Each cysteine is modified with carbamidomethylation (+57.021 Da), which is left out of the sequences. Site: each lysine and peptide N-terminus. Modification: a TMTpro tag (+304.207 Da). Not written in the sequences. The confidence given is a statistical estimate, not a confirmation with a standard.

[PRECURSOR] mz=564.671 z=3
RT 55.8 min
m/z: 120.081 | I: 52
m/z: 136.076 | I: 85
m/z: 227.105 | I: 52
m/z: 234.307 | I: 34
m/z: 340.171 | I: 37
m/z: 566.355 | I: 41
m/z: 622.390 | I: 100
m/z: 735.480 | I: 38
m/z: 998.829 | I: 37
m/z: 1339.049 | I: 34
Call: LGFLYDLDK
P(correct): 90%
Lower-ranked matches: -
Modified residues: only the fixed ones | Share of listed intensity explained: 62% | Bond coverage: 3 of 8 | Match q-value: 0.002 | Protein: Rho family-interacting cell polarization regulator 1 (Ripor1, Q68FE6) | Position in protein: 112-120
Ions assigned: 120.081: imm F | 136.076: imm Y | 566.355: y2 | 622.390: b3 | 735.480: b4

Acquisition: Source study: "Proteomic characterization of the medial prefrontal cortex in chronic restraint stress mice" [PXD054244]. This sample is of Mus musculus origin. Digestion enzyme: trypsin. Source instrument: Orbitrap Fusion Lumos.